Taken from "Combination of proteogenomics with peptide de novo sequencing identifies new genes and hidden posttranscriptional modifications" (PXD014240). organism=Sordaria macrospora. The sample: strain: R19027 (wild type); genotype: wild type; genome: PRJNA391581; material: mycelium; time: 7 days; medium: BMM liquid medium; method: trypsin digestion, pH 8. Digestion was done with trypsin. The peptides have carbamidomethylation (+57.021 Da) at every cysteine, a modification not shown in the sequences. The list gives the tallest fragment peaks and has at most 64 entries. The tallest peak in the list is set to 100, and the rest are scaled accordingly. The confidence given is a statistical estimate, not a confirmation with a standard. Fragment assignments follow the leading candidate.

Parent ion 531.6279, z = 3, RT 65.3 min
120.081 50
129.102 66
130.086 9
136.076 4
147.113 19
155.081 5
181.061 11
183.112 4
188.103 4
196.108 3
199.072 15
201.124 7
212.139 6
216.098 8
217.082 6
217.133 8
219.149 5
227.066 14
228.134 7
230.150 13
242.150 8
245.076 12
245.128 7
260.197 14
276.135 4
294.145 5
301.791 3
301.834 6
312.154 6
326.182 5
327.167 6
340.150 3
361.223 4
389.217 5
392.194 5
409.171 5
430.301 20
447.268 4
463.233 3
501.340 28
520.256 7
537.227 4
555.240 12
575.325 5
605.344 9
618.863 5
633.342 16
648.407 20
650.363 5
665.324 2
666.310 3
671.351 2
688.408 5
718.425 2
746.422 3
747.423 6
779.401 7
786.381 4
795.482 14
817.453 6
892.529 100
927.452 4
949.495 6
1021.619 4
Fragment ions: y1 147.113, y2 260.197, y4 430.301, y5 501.340, y6 648.407, y7 795.482, y8 892.529, b2 245.076, y1-H2O 129.102, y1-NH3 130.086, b2-H2O 227.066, b3-H2O 340.150, b5-H2O 555.240, b8-H2O 927.452, a2 217.082, NT-CO internal 188.103, TK-H2O internal 212.139, NT internal 216.098, PF-CO internal 217.133, LN internal 228.134, TK internal 230.150, AGL internal 242.150, PF internal 245.128, FAG internal 276.135, FAGL internal 389.217, PFF internal 392.194, PFFA internal 463.233, PFFAG internal 520.256, PFFAGL internal 633.342, imm(F) 120.081
Match: EDLNTKPFFAGLIK
Assignment confidence: 99%
Calculated mass: 1591.8610 Da
Share of listed intensity explained: 74%
Bonds covered: 8 of 13
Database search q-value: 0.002
Source protein: Nucleoside diphosphate kinase (SMACR_04392, A0A8S8ZKY4)
Cleavage: one end was not made by the enzyme